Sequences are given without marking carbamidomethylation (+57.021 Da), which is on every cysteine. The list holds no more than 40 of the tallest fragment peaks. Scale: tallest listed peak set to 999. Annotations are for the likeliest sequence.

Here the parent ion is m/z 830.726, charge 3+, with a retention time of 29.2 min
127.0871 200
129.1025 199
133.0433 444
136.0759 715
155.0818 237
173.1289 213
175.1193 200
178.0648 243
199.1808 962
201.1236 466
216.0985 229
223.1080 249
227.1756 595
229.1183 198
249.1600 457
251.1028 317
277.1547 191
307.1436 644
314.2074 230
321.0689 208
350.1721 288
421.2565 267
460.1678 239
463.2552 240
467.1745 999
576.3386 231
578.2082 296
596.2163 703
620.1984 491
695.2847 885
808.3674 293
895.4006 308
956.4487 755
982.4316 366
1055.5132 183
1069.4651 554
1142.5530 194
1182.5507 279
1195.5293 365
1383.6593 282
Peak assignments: 307.1436 [y2 +CK], 467.1745 [y3 +C], 596.2163 [y4 +E], 695.2847 [y5 +V], 808.3674 [y6 +I], 895.4006 [y7 +S], 982.4316 [y8 +S], 1069.4651 [y9 +S], 1182.5507 [y10 +L], 227.1756 [b2 +LI], 314.2074 [b3 +S], 576.3386 [b5 +YV], 1195.5293 [b10], 129.1025 [y1-H2O], 578.2082 [y4-H2O], 199.1808 [a2], 173.1289 [int. IS-CO], 201.1236 [int. IS], 216.0985 [int. SQ], 223.1080 [int. SY-CO], 229.1183 [int. DI], 251.1028 [int. SY], 321.0689 [int. CC], 350.1721 [int. SYV], 460.1678 [int. SQED], 463.2552 [int. ISYV], 133.0433 [imm(C(cam))], 136.0759 [imm(Y)]
Hits:
* LISYVCSQEDILSSSIVECCK (confidence 0.99)
Modifications: only the fixed ones; Calculated monoisotopic mass: 2489.1488 Da; Bonds covered: 13 of 20; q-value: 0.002; Taxon: Equus caballus; Measured neutral mass: 2489.156 Da

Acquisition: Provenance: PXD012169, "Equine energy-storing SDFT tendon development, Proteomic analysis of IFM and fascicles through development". The sample material stems from Equus caballus. The sample: material: superficial digital flexor tendon fascicles; time: foetus (6-9 months gestation). Protease: trypsin. Measured on Q Exactive.